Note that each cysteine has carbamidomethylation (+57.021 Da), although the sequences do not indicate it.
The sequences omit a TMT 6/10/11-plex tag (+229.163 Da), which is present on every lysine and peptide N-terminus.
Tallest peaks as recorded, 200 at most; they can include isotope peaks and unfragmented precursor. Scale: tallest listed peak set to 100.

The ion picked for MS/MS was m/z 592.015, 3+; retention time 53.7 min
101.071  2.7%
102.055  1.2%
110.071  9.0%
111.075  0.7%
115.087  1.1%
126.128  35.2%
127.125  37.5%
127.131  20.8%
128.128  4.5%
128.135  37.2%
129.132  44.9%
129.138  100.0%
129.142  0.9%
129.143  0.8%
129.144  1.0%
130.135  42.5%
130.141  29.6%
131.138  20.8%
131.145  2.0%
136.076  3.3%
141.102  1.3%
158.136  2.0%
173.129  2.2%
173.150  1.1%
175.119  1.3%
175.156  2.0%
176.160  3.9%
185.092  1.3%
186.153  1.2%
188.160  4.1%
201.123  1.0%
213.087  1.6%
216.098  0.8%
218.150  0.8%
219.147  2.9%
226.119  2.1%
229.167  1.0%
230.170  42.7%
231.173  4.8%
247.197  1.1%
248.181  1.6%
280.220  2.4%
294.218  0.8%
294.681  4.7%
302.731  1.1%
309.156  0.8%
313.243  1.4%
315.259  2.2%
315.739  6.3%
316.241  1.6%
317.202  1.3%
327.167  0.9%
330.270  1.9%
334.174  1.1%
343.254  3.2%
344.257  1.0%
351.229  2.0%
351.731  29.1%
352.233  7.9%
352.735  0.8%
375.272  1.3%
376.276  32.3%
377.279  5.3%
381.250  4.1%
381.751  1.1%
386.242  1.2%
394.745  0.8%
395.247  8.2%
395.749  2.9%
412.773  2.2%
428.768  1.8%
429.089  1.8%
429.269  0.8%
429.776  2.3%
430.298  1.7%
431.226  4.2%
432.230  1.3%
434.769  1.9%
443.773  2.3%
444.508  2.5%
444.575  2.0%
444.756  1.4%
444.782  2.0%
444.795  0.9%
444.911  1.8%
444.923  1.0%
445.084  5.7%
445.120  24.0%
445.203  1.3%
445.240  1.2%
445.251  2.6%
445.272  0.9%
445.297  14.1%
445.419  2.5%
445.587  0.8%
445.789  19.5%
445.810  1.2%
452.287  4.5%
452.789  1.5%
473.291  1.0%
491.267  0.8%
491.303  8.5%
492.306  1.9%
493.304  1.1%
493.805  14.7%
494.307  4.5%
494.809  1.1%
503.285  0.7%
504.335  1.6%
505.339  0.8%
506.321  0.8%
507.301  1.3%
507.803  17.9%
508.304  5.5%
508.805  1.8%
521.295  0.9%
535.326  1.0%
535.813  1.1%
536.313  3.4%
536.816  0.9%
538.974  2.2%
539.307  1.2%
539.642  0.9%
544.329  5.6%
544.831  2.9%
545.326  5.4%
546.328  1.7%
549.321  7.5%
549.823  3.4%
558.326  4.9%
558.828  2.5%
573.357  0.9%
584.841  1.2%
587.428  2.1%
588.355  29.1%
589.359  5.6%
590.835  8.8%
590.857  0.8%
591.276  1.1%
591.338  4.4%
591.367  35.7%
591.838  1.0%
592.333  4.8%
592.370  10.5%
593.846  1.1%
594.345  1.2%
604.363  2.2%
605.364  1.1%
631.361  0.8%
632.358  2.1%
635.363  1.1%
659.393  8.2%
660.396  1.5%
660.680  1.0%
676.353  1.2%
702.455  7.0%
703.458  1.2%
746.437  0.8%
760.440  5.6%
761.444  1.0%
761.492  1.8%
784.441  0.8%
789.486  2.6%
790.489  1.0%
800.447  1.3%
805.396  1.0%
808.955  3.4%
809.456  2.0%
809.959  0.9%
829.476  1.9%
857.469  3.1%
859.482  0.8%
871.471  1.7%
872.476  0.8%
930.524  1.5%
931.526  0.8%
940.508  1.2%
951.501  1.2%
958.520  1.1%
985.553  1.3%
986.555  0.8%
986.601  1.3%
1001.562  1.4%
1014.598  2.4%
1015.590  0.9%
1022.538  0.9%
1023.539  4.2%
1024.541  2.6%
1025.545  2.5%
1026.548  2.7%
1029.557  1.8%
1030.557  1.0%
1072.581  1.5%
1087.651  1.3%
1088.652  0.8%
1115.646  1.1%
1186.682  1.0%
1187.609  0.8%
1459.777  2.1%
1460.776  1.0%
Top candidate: KDSPQTAPDK (prob. 0.99)
Modified residues: only the fixed ones
Formula: C69[13C]12H135N16[15N]3O24
Backbone bonds with an ion: 9 of 9
Protein's organism: Homo sapiens
Neutral mass: 1773.023 Da
Cleavage: one end was not made by the enzyme
Assigned peaks:
y1	376.276
y2	491.303
y3	588.355
y3^2	294.681
y4	659.393
y5	760.440
y6^2	444.756
y7	985.553
y8	1072.581
y9	1187.609
b1	587.428
b1^2	294.218
b2	702.455
b2^2	351.731
b3	789.486
b3^2	395.247
b4^2	443.773
b5	1014.598
b5^2	507.803
b6	1115.646
b6^2	558.326
b7	1186.682
b7^2	593.846
y2-18	473.291
y6-17	871.471
b3-18^2	386.242
b4-18^2	434.769
b6-18^2	549.321
b7-18^2	584.841
a3	761.492
a5	986.601
a6	1087.651
internal-SP	185.092
internal-PD	213.087
internal-PQ	226.119
internal-PQT-18	309.156
internal-PQT	327.167
immonium Q	101.071
whole tag	230.170
tag reporter	126.128
tag reporter	127.125
tag reporter	127.131
tag reporter	128.128
tag reporter	128.135
tag reporter	129.132
tag reporter	129.138
tag reporter	129.142
tag reporter	129.143
tag reporter	129.144
tag reporter	130.135
tag reporter	130.141
tag reporter	131.138
tag reporter	131.145
whole tag isotope	231.173
b2^2 isotope	352.233
b2^2 2nd isotope	352.735
y1 isotope	377.279
b3^2 isotope	395.749
y2 isotope	492.306
b5^2 isotope	508.304
b5^2 2nd isotope	508.805
b6-18^2 isotope	549.823
b6^2 isotope	558.828
y3 isotope	589.359
b7^2 isotope	594.345
y4 isotope	660.396
b2 isotope	703.458
y5 isotope	761.444
b3 isotope	790.489
y6-17 isotope	872.476
y7 isotope	986.555
a6 isotope	1088.652

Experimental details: Biological source: Homo sapiens. Sample details: material: seminal plasma. The proteins underwent trypsin digestion. Spectra were acquired by HCD fragmentation; the instrument was LTQ Orbitrap Velos.